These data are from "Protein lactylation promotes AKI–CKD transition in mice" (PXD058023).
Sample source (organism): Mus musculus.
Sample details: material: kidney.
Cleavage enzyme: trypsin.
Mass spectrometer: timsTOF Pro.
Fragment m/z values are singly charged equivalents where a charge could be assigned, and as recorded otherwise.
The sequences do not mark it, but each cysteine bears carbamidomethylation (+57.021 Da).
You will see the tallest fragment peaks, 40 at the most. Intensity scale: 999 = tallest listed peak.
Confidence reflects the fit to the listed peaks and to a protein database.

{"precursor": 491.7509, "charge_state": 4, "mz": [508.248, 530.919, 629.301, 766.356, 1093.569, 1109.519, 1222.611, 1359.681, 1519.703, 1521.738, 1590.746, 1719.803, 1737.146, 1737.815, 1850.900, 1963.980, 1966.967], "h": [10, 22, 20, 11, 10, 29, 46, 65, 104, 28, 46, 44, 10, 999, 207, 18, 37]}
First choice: LIFACHEK(+86.04)LHENNPR
ID confidence: 90%
Theoretical neutral mass: 1962.9734 Da
Share of listed intensity explained: 93%
Bond coverage: 9 of 14
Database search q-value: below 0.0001
Protein: Protein S100-A9 (S100a9, P31725)
Residues: 87-101
Organism: Mus musculus
Fragment ions:
* 1737.815 = y13
* 1850.900 = y14
* 1519.703 = y11
* 1359.681 = y10
* 1590.746 = y12
* 1222.611 = y9
* 1719.803 = y13-H2O
* 530.919 = y12³⁺
* 629.301 = y5
* 1963.980 = precursor
* 766.356 = y6
* 1093.569 = y8